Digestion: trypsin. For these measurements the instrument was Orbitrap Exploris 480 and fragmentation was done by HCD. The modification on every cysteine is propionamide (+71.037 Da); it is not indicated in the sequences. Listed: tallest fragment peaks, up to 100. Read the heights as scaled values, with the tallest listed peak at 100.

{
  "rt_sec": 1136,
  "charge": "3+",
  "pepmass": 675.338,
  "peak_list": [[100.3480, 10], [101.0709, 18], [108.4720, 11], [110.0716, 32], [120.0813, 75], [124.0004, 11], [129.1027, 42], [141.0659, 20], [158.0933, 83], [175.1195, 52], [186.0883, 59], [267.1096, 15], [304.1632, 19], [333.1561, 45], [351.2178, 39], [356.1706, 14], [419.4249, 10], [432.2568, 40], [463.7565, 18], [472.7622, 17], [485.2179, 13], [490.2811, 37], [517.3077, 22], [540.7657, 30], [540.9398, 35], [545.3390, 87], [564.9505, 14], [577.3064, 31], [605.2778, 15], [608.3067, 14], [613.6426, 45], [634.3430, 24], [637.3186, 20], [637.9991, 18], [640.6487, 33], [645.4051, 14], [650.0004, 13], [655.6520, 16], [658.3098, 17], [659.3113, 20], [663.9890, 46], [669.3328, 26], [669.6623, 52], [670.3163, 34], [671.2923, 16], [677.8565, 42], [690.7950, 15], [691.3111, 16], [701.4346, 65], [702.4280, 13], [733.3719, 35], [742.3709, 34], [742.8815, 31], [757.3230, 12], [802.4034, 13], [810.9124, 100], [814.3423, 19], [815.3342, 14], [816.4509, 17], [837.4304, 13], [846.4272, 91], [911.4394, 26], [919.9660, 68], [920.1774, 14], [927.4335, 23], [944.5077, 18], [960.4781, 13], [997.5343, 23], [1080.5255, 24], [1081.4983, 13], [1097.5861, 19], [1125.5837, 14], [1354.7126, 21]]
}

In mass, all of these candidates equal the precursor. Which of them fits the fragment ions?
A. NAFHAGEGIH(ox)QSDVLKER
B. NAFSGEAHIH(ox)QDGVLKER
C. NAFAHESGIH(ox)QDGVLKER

Selected: C, NAFAHESGIH(ox)QDGVLKER. b and y ion matches: 10 for A, 17 for B and 23 for C.

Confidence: 90%
Labelled peaks: 810.9124 (y14++); 846.4272 (y15++); 545.3390 (y4); 158.0933 (a2); 120.0813 (F immonium); 919.9660 (y16++); 701.4346 (y6); 186.0883 (b2); 175.1195 (y1); 669.6623 (parent-NH3+++); 333.1561 (b3); 613.6426 (y16+++); 677.8565 (y12++); 432.2568 (y3); 351.2178 (y6++); 733.3719 (y13-H2O++); 742.3709 (y13++); 110.0716 (H immonium); 540.7657 (y9-NH3++); 669.3328 (parent-H2O+++); 911.4394 (y16-NH3++); 634.3430 (y11++); 1080.5255 (y9-NH3); 927.4335 (b9); 1354.7126 (y12); 637.3186 (y17+++); 304.1632 (y2); 814.3423 (b8); 1097.5861 (y9); 463.7565 (y8-H2O++); 101.0709 (Q immonium); 944.5077 (y8); 472.7622 (y8++); 816.4509 (y7); 267.1096 (internal HE); 690.7950 (b13++); 356.1706 (internal FAH); 837.4304 (y15-H2O++); 485.2179 (internal FAHE); 802.4034 (y14-NH3++); 757.3230 (b7)